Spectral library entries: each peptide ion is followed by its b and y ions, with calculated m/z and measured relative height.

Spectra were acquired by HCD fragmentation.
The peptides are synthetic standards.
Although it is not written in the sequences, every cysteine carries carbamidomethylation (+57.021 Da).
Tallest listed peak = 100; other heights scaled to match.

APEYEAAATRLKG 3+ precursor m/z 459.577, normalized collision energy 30
169.097 47 b2
204.134 16 y2
287.687 5 y5^2
298.140 20 b3
317.218 5 y3
323.206 22 y6^2
358.724 25 y7^2
394.243 40 y8^2
458.764 35 y9^2
461.203 7 b4
473.319 13 y4
530.757 2 b10^2
540.296 100 y10^2
574.367 57 y5
587.299 5 b11^2
590.246 44 b5
604.817 86 y11^2
645.404 86 y6
653.344 44 y12^2
661.283 23 b6
716.441 64 y7
732.320 5 b7
787.478 66 y8
916.521 29 y9
1079.584 10 y10
1208.627 2 y11

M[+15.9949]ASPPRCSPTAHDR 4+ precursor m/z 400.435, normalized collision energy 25
175.119 13 y1
214.106 29 y3^2
219.080 12 b2
249.625 7 y4^2
290.146 13 y2
300.148 2 y5^2
306.112 2 b3
348.675 15 y6^2
367.174 17 y9^3
392.191 4 y7^2
399.524 39 y10^3
427.205 34 y3
431.875 100 y11^3
437.197 7 b12^3
452.194 5 b8^2
460.886 36 y12^3
472.206 3 y8^2
484.565 6 y13^3
498.242 30 y4
500.217 2 b5
598.783 39 y10^2
599.290 35 y5
647.309 33 y11^2
655.292 10 b12^2
690.826 2 y12^2
696.342 8 y6

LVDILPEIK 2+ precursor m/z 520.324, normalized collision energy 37
147.113 5 y1
213.160 19 b2
243.650 1 y4^2
260.197 33 y2
300.192 1 y5^2
328.187 21 b3
389.239 3 y3
441.271 3 b4
486.292 100 y4
599.376 15 y5
712.460 6 y6
827.487 25 y7
926.556 4 y8

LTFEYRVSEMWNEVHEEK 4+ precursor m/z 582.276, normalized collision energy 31
147.113 39 y1
215.139 74 b2
276.155 19 y2
321.166 7 y5^2
385.688 6 y6^2
405.198 26 y3
405.711 6 b6^2
442.709 19 y7^2
535.749 33 y8^2
542.257 70 y4
601.269 19 y9^2
612.618 33 y14^3
641.325 57 y5
655.632 18 y15^3
704.655 72 y16^3
727.330 6 b17^3
738.337 41 y17^3
770.368 49 y6
810.414 7 b6
884.411 100 y7
918.423 20 y14^2
982.944 47 y15^2
1070.490 31 y8
1201.531 8 y9

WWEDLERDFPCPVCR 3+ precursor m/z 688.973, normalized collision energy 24
175.119 17 y1
266.139 2 y4^2
373.166 17 b2
394.681 19 y6^2
531.271 25 y4
603.779 4 y9^2
668.300 7 y10^2
691.301 10 y5
724.842 13 y11^2
782.356 26 y12^2
788.354 18 y6
846.877 100 y13^2
935.423 4 y7
939.917 44 y14^2
1277.559 5 b9

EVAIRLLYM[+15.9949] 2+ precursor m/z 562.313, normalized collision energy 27
166.053 85 y1
229.118 22 b2
300.155 9 b3
329.117 100 y2
341.716 1 b6^2
398.258 1 b7^2
412.739 1 y6^2
413.239 1 b4
442.201 6 y3
448.257 5 y7^2
479.790 1 b8^2
497.791 1 y8^2
555.285 4 y4
569.341 4 b5
682.425 4 b6
711.386 25 y5
795.509 26 b7
824.470 14 y6
895.507 56 y7
958.572 14 b8
994.575 1 y8

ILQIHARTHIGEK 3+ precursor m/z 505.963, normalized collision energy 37
147.113 77 y1
227.175 32 b2
276.155 16 y2
333.177 100 y3
355.234 13 b3
446.261 41 y4
456.257 17 y8^2
524.786 96 y9^2
535.815 7 b9^2
581.328 73 y10^2
583.320 13 y5
645.357 46 y11^2
684.367 15 y6
701.899 72 y12^2
840.469 12 y7
911.506 45 y8
1048.565 50 y9
1070.622 13 b9
1161.649 18 y10

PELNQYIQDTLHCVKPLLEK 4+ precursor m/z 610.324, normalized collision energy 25
147.113 3 y1
227.103 5 b2
276.155 1 y2
300.192 2 y5^2
340.187 3 b3
389.239 1 y3
446.592 1 y11^3
454.230 5 b4
484.934 2 y12^3
493.789 1 y8^2
527.620 13 y13^3
562.318 7 y9^2
582.288 56 b5
618.860 6 y10^2
619.669 5 y15^3
662.356 2 y16^3
669.384 14 y11^2
700.370 4 y17^3
726.898 48 y12^2
738.065 8 y18^3
745.352 45 b6
764.728 3 b19^3
781.079 3 y19^3
790.927 100 y13^2
847.469 34 y14^2
856.409 2 b14^2
858.436 8 b7
929.001 5 y15^2
986.570 1 y8

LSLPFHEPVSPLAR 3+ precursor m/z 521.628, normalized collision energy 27
175.119 4 y1
201.123 20 b2
228.650 9 y4^2
272.166 3 y5^2
348.197 1 b6^2
359.240 2 y3
370.227 4 y7^2
456.293 14 y4
461.245 3 b8^2
503.277 18 y9^2
543.325 15 y5
576.812 5 y10^2
625.338 100 y11^2
681.880 46 y12^2
725.396 52 y13^2
739.446 25 y7
824.430 2 b7
868.489 8 y8
1005.548 2 y9

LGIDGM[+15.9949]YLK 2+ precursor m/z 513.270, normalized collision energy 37
147.113 32 y1
171.113 52 b2
260.197 31 y2
423.260 45 y3
570.296 5 y4
627.317 54 y5
742.344 100 y6
855.428 13 y7
912.450 66 y8

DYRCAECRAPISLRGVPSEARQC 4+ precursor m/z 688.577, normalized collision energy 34
179.048 22 y1
279.098 4 b2
307.107 4 y2
333.637 1 b5^2
371.152 1 b8^3
398.158 1 b6^2
424.190 23 y7^2
435.199 6 b3
463.208 1 y3
523.944 4 y14^3
534.245 25 y4
556.224 20 b8^2
580.285 2 y10^2
591.743 6 b9^2
595.229 2 b4
599.656 6 y16^3
602.623 5 b15^3
635.645 6 b16^3
636.828 3 y11^2
653.000 100 y17^3
663.288 5 y5
680.344 10 y12^2
696.014 6 y18^3
696.811 4 b11^2
697.007 5 b18^3
719.693 11 y19^3
736.886 5 y13^2
740.021 17 b19^3
750.320 10 y6
763.700 6 b20^3
773.037 23 y20^3
785.412 44 y14^2
795.309 25 b6
796.869 3 b13^2
815.734 2 b21^3
820.930 19 y15^2
847.373 28 y7
955.340 1 b7
1003.463 5 y9